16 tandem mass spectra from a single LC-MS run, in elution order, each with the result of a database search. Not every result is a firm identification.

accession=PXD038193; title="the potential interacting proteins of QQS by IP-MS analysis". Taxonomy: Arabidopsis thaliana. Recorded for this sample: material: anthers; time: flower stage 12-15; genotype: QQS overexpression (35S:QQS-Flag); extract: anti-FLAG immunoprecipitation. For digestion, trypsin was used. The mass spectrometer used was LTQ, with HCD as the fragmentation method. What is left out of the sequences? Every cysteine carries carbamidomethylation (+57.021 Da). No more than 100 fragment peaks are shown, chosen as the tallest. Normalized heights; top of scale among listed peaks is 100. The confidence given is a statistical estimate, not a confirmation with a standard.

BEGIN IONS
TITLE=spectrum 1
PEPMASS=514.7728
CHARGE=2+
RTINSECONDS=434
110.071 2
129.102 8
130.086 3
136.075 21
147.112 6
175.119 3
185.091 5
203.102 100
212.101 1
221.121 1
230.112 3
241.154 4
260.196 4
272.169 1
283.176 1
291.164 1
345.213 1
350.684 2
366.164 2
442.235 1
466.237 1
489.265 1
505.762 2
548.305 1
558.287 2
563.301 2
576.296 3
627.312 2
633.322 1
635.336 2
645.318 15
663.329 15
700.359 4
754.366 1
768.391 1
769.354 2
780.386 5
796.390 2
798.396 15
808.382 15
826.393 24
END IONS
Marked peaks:
* 129.102 = y1-18
* 147.112 = y1
* 700.359 = y6
* 260.196 = y2
* 130.086 = y1-17
* 230.112 = b3
* 110.071 = imm(H)
* 563.301 = y5
* 350.684 = y6(2+)
* 505.762 = precursor-18(2+)
* 212.101 = b3-18
* 466.237 = b5
Assignment: AGTVHSSELK (90%)
PTMs: none
Calculated mass: 1027.5298 Da
Precursor error: +1.2 ppm

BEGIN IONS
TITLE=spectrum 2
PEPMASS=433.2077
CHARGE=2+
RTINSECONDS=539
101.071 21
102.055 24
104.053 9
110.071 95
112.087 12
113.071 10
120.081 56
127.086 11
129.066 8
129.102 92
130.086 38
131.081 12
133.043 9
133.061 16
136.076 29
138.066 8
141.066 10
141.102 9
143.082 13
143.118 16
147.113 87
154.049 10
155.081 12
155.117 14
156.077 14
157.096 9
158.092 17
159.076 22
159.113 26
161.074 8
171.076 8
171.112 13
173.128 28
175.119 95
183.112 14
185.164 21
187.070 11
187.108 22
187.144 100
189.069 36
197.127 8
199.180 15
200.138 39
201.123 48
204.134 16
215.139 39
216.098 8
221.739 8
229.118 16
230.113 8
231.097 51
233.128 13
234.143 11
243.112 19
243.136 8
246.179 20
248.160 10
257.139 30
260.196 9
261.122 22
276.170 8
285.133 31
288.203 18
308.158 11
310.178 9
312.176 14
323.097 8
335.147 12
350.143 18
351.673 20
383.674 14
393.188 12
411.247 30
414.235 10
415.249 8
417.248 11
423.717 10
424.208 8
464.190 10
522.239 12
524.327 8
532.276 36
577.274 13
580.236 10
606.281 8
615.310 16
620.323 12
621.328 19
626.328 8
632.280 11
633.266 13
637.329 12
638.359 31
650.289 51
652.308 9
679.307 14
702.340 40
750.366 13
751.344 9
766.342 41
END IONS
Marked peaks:
* 175.119 = y1
* 766.342 = y6
* 702.340 = y6-64
* 532.276 = y4
* 159.113 = a2
* 102.055 = imm(E)
* 187.108 = b2
* 351.673 = y6-64(2+)
* 288.203 = y2
* 158.092 = y1-17
* 615.310 = y5-64
* 679.307 = y5
* 383.674 = y6(2+)
* 112.087 = imm(R-17)
* 417.248 = y3
* 104.053 = imm(M)
* 424.208 = precursor-18(2+)
Assignment: VSM(+15.99)DELR (70%); alternatively VSM(+15.99)DEIR (15%)

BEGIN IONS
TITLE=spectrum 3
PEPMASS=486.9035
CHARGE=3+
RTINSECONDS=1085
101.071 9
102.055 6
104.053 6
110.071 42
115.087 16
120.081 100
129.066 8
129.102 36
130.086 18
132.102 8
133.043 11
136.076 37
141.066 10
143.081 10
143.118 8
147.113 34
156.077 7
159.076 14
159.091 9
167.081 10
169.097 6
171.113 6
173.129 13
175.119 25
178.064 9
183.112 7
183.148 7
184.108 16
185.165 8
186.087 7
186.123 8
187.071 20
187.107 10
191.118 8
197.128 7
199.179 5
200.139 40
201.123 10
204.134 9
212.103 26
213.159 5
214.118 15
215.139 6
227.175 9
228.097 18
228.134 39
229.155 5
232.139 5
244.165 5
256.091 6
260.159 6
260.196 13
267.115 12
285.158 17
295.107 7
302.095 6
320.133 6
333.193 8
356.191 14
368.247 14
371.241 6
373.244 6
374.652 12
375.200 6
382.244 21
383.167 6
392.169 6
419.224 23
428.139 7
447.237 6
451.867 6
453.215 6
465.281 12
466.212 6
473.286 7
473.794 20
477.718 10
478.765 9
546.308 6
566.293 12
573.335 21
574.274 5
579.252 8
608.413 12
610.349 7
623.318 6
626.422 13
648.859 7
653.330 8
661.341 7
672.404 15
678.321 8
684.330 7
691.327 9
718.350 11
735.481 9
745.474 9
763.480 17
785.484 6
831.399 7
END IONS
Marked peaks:
* 120.081 = imm(F)
* 110.071 = imm(H)
* 175.119 = y1
* 133.043 = a1
* 101.071 = imm(Q)
* 478.765 = y8(2+)
* 610.349 = y5
* 473.286 = y4
Assignment: CQDVFAQHNAIR (55%)

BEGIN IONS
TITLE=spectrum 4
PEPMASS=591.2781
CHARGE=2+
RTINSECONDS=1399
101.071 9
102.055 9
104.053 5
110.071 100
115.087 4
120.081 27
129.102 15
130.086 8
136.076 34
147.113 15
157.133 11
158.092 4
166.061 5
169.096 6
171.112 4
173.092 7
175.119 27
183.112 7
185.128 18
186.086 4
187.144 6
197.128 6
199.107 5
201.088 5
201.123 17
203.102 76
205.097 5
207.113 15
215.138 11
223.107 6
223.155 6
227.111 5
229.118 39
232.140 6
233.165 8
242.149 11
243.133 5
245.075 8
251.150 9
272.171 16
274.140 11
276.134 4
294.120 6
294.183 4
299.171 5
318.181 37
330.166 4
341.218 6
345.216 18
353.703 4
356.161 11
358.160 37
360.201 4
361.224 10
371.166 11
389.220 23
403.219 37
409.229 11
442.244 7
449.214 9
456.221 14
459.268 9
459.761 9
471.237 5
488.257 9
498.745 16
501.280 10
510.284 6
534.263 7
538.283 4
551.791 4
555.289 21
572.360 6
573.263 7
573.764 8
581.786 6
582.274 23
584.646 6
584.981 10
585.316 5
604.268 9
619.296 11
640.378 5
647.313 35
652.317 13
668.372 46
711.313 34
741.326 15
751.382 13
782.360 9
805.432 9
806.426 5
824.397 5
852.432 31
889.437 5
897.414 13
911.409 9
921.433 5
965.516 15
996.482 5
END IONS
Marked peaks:
* 229.118 = b2
* 358.160 = b3
* 647.313 = y5-64
* 711.313 = y5
* 136.076 = imm(Y)
* 175.119 = y1
* 582.274 = precursor-18(2+)
* 201.123 = a2
* 356.161 = y5(2+)
* 102.055 = imm(E)
* 824.397 = y6
* 104.053 = imm(M)
* 889.437 = y7-64
* 330.166 = a3
* 158.092 = y1-17
Assignment: LDELPEYM(+15.99)R (95%)
PTMs: oxidation on M8
Calculated mass: 1180.5434 Da
Precursor error: -1.5 ppm
Likely also present: SGHKPNLEEYMQNAR, charge 3, m/z 591.95; its peaks: y3 360.201, y4 488.257, y5 619.296, y6 782.360, y7 911.409

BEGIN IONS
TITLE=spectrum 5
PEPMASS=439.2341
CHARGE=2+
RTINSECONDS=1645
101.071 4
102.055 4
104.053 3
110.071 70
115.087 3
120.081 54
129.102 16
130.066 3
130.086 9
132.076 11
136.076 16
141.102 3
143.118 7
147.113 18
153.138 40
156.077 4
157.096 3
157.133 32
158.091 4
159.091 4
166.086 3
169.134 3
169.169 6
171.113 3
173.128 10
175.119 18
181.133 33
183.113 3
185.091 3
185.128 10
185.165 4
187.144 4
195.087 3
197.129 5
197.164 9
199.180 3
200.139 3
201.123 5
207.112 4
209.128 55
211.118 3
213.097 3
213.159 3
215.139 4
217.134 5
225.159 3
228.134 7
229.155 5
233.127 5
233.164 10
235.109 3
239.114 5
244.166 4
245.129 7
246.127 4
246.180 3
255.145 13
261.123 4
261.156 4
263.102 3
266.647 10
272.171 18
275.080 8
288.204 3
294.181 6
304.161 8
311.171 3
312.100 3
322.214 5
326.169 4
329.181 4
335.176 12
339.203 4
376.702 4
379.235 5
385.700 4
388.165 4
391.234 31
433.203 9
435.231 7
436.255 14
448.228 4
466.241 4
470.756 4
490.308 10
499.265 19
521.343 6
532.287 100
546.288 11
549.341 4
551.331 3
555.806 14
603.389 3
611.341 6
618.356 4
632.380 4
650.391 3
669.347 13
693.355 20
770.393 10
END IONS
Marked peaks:
* 120.081 = imm(F)
* 391.234 = y3
* 147.113 = y1
* 129.102 = y1-18
* 130.086 = y1-17
* 275.080 = b2
* 294.181 = y2
* 388.165 = b3
* 603.389 = y5
Assignment: NCLVPFK (90%)
PTMs: only the fixed ones
Calculated mass: 876.4528 Da
Precursor error: +1.0 ppm

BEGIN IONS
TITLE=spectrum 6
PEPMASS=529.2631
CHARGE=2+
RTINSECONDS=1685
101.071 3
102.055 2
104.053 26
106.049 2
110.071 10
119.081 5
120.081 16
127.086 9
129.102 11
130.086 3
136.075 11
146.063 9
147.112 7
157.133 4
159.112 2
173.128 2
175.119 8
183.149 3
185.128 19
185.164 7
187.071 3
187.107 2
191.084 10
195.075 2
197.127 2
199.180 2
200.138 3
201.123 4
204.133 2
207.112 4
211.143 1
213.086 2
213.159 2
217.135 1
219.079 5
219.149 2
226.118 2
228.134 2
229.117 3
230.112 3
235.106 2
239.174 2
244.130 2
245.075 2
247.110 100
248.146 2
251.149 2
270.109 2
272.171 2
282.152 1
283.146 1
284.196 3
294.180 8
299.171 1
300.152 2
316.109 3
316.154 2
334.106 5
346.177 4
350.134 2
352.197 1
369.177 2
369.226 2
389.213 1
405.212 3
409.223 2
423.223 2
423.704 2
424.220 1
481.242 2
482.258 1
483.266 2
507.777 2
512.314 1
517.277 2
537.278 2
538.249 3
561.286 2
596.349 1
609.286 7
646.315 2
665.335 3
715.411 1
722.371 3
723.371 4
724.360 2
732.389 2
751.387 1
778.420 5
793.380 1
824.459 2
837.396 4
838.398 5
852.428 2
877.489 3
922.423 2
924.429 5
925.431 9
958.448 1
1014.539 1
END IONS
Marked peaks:
* 120.081 = imm(F)
* 129.102 = y1-18
* 136.075 = imm(Y)
* 147.112 = y1
* 130.086 = y1-17
* 102.055 = imm(E)
* 159.112 = a2
* 561.286 = y5
* 187.107 = b2
* 204.133 = y2
* 958.448 = y8
Assignment: VSFYIDEGK (90%)
PTMs: none
Calculated mass: 1056.5128 Da
Precursor error: -1.1 ppm
Likely also present: YADLLNPPR, charge 2, m/z 529.78; its peaks: y1 175.119, b2 235.106, y2 272.171, b3 350.134, y3 369.226, y4 483.266, y5 596.349, y7 824.459

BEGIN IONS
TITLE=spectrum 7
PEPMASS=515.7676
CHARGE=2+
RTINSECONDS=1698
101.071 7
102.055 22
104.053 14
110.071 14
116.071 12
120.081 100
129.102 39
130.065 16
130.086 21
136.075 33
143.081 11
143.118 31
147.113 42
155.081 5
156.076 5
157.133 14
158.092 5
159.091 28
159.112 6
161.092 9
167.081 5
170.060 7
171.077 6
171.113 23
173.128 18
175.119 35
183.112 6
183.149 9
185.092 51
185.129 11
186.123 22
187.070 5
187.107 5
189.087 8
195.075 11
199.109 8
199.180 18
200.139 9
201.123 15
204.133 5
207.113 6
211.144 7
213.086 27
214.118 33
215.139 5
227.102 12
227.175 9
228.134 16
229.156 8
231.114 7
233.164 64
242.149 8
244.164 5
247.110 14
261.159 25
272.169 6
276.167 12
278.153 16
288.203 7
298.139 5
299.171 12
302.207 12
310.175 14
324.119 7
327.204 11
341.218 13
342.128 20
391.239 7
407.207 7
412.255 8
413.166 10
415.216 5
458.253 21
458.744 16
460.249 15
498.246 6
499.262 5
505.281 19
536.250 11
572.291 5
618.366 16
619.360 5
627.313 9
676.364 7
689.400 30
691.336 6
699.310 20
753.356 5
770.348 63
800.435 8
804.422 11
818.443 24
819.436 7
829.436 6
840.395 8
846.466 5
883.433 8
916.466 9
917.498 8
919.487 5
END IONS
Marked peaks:
* 185.092 = a2
* 147.113 = y1
* 129.102 = y1-18
* 689.400 = y6
* 213.086 = b2
* 818.443 = y7
* 102.055 = imm(E)
* 458.253 = y8(2+)
* 130.086 = y1-17
* 342.128 = b3
* 505.281 = y4
* 278.153 = y2
* 618.366 = y5
* 104.053 = imm(M)
* 341.218 = internal-INL
* 299.171 = internal-AIN
* 195.075 = b2-18
* 413.166 = b4
* 800.435 = y7-18
* 412.255 = internal-AINL
* 391.239 = y3
* 324.119 = b3-18
* 298.139 = internal-PEA
Assignment: DPEAINLMK (99%)
PTMs: none
Calculated mass: 1029.5165 Da
Precursor error: +4.0 ppm

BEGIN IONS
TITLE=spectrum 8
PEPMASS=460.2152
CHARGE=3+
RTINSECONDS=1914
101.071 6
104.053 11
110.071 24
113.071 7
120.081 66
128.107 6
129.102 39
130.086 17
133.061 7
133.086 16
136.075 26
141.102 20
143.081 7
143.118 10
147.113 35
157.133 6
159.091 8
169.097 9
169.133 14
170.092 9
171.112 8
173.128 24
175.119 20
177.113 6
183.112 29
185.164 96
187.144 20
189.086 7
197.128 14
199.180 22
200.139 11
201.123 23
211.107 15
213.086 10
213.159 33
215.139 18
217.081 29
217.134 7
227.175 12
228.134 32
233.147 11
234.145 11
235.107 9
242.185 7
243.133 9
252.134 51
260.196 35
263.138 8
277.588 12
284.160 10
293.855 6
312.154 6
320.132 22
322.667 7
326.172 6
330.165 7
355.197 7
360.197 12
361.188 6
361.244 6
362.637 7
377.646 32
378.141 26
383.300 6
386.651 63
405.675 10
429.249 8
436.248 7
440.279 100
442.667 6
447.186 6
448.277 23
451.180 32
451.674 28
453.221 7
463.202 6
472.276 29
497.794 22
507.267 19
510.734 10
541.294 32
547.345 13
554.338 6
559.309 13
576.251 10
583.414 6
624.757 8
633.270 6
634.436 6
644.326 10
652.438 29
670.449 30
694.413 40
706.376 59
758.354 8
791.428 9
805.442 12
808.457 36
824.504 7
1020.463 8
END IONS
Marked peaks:
* 120.081 = imm(F)
* 228.134 = b2
* 110.071 = imm(H)
* 175.119 = y1
* 507.267 = y4
* 211.107 = b2-17
* 360.197 = y3
* 200.139 = a2
* 104.053 = imm(M)
* 644.326 = y5
* 510.734 = y8(2+)
* 576.251 = y9(2+)
* 624.757 = y10-17(2+)
* 1020.463 = y8
* 453.221 = y7(2+)
* 322.667 = y5(2+)
* 633.270 = y10(2+)
Assignment: INMDFNHFANR (99%)
PTMs: none
Calculated mass: 1377.6248 Da
Precursor error: -0.7 ppm

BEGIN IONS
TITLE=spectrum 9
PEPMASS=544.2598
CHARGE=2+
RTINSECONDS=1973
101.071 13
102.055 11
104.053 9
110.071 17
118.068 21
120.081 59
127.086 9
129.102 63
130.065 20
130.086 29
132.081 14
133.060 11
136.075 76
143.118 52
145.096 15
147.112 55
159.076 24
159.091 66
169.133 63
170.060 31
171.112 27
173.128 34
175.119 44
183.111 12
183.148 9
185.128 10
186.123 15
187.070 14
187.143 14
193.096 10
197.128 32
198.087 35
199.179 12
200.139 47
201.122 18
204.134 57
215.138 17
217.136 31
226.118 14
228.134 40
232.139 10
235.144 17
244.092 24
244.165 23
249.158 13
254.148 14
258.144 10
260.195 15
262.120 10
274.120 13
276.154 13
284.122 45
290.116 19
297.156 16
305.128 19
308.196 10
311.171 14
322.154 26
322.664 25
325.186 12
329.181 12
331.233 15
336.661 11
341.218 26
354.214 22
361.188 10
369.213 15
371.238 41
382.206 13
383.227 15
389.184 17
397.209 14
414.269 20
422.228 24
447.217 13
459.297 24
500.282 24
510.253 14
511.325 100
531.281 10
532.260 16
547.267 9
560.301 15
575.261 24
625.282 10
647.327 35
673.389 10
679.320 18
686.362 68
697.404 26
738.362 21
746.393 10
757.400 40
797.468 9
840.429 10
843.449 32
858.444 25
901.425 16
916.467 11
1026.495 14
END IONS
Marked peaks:
* 136.075 = imm(Y)
* 159.091 = imm(W)
* 129.102 = y1-18
* 147.112 = y1
* 130.086 = y1-17
* 322.154 = a2
* 738.362 = y6
* 901.425 = y7
* 510.253 = y4
* 276.154 = y2
* 102.055 = imm(E)
* 258.144 = y2-18
* 625.282 = y5
Assignment: WYIDAYEK (90%)
PTMs: none
Calculated mass: 1086.5022 Da
Precursor error: +2.6 ppm

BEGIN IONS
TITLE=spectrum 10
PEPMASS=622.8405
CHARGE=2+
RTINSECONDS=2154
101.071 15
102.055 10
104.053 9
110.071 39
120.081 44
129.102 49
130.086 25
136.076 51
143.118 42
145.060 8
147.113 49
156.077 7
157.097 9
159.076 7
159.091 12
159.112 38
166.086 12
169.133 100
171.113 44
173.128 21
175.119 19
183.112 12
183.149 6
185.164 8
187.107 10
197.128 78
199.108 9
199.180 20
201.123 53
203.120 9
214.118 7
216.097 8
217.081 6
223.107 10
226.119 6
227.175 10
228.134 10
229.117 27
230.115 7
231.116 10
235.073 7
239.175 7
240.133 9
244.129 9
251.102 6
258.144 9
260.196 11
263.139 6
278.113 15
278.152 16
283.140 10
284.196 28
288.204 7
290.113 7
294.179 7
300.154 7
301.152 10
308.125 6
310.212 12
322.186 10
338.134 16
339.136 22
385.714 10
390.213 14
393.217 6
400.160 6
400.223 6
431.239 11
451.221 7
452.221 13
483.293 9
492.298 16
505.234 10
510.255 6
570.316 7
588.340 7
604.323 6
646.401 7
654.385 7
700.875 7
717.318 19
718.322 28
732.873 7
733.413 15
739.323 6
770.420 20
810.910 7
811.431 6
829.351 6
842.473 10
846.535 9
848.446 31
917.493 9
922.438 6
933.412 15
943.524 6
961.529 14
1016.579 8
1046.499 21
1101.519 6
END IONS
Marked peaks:
* 201.123 = a2
* 129.102 = y1-18
* 147.113 = y1
* 229.117 = b2
* 130.086 = y1-17
* 770.420 = b7
* 101.071 = imm(Q)
* 102.055 = a1
* 917.493 = y8
* 1016.579 = y9
* 570.316 = y5-18
* 588.340 = y5
* 393.217 = y7-17(2+)
Assignment: EVVDTLLEQAK (70%)

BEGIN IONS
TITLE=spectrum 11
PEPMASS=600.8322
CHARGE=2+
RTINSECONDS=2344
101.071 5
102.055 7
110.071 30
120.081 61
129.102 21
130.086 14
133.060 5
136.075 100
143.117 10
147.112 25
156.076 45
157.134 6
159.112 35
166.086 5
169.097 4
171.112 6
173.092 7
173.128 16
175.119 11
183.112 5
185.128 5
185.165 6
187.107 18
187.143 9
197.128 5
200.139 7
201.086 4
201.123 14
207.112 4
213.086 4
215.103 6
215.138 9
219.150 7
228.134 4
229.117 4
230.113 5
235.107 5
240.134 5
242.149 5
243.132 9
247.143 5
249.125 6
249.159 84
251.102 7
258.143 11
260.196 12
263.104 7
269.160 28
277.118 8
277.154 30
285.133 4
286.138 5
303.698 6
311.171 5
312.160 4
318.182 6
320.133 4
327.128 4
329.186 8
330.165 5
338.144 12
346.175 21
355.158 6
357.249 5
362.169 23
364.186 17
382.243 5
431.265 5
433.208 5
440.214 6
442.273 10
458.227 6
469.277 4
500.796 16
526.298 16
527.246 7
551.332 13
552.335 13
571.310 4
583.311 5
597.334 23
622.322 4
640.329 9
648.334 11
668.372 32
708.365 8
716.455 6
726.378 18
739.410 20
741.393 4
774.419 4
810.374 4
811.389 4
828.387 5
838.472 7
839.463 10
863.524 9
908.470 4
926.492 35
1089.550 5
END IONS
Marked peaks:
* 120.081 = imm(F)
* 110.071 = imm(H)
* 147.112 = y1
* 129.102 = y1-18
* 500.796 = y8(2+)
* 130.086 = y1-17
* 338.144 = b3
* 260.196 = y2
* 863.524 = y7
* 102.055 = imm(E)
* 173.092 = a2
* 716.455 = y6
* 828.387 = b7
* 320.133 = b3-18
* 810.374 = b7-18
* 201.086 = b2
Assignment: AEHFLETLIK (99%)
PTMs: none
Calculated mass: 1199.6550 Da
Precursor error: -4.3 ppm

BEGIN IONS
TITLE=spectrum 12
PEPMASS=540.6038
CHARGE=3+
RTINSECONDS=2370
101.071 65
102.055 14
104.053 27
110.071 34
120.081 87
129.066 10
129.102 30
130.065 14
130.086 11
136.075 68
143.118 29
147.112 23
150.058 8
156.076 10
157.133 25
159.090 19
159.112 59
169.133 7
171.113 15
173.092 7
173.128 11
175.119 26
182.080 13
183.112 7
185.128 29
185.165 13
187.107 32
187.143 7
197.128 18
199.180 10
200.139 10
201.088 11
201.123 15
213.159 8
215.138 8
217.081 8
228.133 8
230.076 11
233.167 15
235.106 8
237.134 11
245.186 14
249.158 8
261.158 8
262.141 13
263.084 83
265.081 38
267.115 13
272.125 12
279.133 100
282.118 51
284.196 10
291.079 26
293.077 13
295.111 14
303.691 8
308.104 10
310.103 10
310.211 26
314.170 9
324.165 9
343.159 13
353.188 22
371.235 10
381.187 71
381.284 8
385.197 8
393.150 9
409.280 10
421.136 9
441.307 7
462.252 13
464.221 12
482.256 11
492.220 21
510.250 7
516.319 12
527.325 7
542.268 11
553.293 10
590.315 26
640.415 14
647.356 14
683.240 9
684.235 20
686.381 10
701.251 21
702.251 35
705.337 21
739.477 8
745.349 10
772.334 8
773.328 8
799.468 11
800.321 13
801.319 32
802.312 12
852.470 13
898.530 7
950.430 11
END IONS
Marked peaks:
* 159.112 = a2
* 187.107 = b2
* 129.102 = y1-18
* 104.053 = imm(M)
* 590.315 = y6
* 147.112 = y1
* 705.337 = y7
* 102.055 = imm(E)
* 262.141 = y2
* 462.252 = y4
* 950.430 = y9
* 130.086 = y1-17
* 482.256 = b5-18
* 553.293 = b6-18
* 371.235 = b4
Assignment: SVLAEAVNMDGASLDK (90%)
PTMs: none
Calculated mass: 1618.7872 Da
Precursor error: +1.4 ppm

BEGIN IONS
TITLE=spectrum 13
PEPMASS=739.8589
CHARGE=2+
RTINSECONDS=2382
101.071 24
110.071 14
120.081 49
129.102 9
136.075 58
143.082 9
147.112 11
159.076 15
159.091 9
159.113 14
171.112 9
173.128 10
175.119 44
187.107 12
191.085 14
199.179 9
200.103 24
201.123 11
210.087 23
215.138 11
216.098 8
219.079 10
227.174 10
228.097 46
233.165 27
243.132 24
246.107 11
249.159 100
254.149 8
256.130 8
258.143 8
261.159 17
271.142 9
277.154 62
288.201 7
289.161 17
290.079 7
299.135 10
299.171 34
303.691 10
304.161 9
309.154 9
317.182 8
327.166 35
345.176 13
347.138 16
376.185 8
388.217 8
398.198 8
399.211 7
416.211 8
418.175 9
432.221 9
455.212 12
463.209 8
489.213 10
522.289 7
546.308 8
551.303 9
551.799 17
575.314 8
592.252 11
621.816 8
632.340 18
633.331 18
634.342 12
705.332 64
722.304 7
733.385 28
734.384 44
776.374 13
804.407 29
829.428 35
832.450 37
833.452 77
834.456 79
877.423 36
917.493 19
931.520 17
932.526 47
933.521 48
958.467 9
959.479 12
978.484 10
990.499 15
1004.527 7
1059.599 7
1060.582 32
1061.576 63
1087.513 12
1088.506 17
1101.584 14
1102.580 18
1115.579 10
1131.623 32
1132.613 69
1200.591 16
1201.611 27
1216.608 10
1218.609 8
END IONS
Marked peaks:
* 705.332 = y5
* 175.119 = y1
* 877.423 = y7
* 101.071 = imm(Q)
* 347.138 = b3
* 990.499 = y8
* 191.085 = a2
* 776.374 = y6
* 592.252 = y4
* 489.213 = b5
* 219.079 = b2
* 418.175 = b4
* 621.816 = y11-18(2+)
* 463.209 = y3
Assignment: SMQAAITAIEQCR (90%)
PTMs: only the fixed ones
Calculated mass: 1477.7017 Da
Precursor error: +1.0 ppm

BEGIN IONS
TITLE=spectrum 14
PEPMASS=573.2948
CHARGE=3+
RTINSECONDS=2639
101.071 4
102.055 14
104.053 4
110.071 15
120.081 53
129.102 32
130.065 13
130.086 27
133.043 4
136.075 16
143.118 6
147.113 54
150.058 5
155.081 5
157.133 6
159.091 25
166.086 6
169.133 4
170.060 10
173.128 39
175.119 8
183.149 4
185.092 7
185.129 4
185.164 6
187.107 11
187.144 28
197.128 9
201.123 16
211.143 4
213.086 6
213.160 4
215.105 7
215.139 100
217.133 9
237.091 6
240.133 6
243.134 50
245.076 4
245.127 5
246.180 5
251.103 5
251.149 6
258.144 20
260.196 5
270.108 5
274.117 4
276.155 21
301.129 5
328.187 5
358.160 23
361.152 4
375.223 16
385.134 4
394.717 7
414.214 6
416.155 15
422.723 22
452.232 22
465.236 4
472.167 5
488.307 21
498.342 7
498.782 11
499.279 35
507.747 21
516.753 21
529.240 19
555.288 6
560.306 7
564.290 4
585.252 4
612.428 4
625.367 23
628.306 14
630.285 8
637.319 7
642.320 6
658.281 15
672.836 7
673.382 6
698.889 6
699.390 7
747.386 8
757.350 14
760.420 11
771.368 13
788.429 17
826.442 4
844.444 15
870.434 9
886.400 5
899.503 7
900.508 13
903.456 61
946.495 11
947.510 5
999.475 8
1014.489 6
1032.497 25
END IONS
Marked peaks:
* 147.113 = y1
* 129.102 = y1-18
* 187.144 = y3(2+)
* 130.086 = y1-17
* 422.723 = y8(2+)
* 488.307 = y4
* 529.240 = b5-18
* 844.444 = y8
* 187.107 = b2
* 747.386 = y7
* 642.320 = b6-18
* 414.214 = y8-17(2+)
* 260.196 = y2
* 133.043 = imm(C(cam))
Assignment: VSCLSIVDPGDSDIIK (90%)
PTMs: only the fixed ones
Calculated mass: 1716.8604 Da
Precursor error: +1.3 ppm

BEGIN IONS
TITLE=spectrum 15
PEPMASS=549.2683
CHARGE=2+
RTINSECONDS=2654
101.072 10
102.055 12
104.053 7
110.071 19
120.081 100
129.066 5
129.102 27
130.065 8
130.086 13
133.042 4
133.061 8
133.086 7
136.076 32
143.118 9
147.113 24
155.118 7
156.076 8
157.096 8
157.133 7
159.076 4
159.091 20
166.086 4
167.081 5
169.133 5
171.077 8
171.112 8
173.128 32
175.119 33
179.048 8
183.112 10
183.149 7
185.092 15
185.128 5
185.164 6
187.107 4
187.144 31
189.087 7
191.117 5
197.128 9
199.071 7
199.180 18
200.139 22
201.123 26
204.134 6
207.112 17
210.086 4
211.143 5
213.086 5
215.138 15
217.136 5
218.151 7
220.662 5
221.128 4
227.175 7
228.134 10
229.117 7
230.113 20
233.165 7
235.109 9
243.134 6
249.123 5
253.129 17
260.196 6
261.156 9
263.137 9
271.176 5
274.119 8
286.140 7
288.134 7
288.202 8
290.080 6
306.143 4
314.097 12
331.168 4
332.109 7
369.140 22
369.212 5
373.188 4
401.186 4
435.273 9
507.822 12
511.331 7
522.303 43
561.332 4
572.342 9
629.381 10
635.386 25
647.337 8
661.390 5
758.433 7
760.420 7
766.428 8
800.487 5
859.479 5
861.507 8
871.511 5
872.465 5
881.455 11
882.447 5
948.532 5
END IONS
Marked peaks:
* 120.081 = imm(F)
* 522.303 = y4
* 175.119 = y1
* 635.386 = y5
* 314.097 = b3-18
* 102.055 = a1
* 881.455 = y7
* 435.273 = y3
* 288.202 = y2
* 766.428 = y6
* 189.087 = a2
* 332.109 = b3
* 199.071 = b2-18
* 104.053 = imm(M)
* 271.176 = y2-17
Assignment: ESDMLSFIR (99%)
PTMs: none
Calculated mass: 1096.5223 Da
Precursor error: -0.2 ppm

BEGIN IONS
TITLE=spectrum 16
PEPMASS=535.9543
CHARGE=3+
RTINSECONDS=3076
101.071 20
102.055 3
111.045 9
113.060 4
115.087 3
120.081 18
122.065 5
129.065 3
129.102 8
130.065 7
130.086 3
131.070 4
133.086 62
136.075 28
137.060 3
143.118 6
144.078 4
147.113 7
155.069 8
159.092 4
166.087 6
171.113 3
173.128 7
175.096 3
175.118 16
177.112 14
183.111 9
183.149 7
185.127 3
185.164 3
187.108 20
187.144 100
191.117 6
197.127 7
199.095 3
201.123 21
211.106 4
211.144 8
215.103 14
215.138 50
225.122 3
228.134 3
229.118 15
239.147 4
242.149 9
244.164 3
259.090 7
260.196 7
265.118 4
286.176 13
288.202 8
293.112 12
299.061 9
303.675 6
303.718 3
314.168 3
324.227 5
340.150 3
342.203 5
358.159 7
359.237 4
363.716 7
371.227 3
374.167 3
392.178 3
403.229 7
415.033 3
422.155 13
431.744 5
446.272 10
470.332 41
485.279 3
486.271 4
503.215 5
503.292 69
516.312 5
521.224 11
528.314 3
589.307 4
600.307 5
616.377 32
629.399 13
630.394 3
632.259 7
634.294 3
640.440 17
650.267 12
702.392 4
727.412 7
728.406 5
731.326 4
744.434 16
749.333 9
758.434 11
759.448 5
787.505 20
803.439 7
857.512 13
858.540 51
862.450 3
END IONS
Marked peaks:
* 503.292 = y5
* 616.377 = y6
* 136.075 = imm(Y)
* 201.123 = a2
* 101.071 = imm(Q)
* 175.118 = y1
* 744.434 = y7
* 229.118 = b2
* 422.155 = internal-YEE
* 857.512 = y8
* 650.267 = b5
* 521.224 = b4
* 446.272 = y4
* 749.333 = b6
* 288.202 = y2
* 727.412 = y7-17
* 632.259 = b5-18
* 363.716 = y7-18(2+)
* 358.159 = internal-EEV
* 503.215 = b4-18
* 342.203 = internal-EVL
* 731.326 = b6-18
* 211.106 = b2-18
* 486.271 = y5-17
* 359.237 = y3
* 374.167 = b3-18
* 102.055 = a1
* 340.150 = internal-EEV-18
* 392.178 = b3
* 485.279 = y5-18
Assignment: EVYEEVLQIGSALR (99%)
PTMs: none
Calculated mass: 1604.8410 Da
Precursor error: +0.1 ppm